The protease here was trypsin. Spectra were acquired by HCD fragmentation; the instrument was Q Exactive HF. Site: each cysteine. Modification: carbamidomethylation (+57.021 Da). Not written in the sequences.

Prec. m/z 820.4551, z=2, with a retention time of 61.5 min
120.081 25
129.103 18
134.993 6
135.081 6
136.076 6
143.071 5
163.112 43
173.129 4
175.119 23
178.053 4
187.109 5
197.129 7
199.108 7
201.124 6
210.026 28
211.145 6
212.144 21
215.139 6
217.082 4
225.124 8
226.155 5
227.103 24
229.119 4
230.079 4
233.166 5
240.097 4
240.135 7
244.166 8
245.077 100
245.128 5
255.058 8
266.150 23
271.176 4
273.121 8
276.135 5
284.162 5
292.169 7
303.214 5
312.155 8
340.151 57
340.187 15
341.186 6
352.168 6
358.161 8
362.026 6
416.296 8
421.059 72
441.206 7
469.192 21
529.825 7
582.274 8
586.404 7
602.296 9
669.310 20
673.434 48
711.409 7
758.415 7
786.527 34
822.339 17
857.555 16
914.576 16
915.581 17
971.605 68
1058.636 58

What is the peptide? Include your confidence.
[Gln->pyro-Glu]-QLDELSGGAISAVLKR
Match confidence: very high, 99%

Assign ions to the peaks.
175.119: y1+
303.214: y2+
416.296: y3+
586.404: y5+
673.434: y6+
786.527: y7+
857.555: y8+
914.576: y9+
971.605: y10+
1058.636: y11+
529.825: y11++
225.124: b2+
340.151: b3+
469.192: b4+
582.274: b5+
669.310: b6+
197.129: a2+
312.155: a3+
173.129: int. LS-CO
201.124: int. LS
217.082: int. DE-CO
229.119: int. LD
245.077: int. DE
273.121: int. SGGA
358.161: int. LDE
915.581: y9+ iso1

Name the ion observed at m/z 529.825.
m/z 529.825 is due to y11++, that is, the last 11 residues (SGGAISAVLKR), charge 2+.

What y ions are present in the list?
y1, y2, y3, y5, y6, y7, y8, y9, y10 and y11.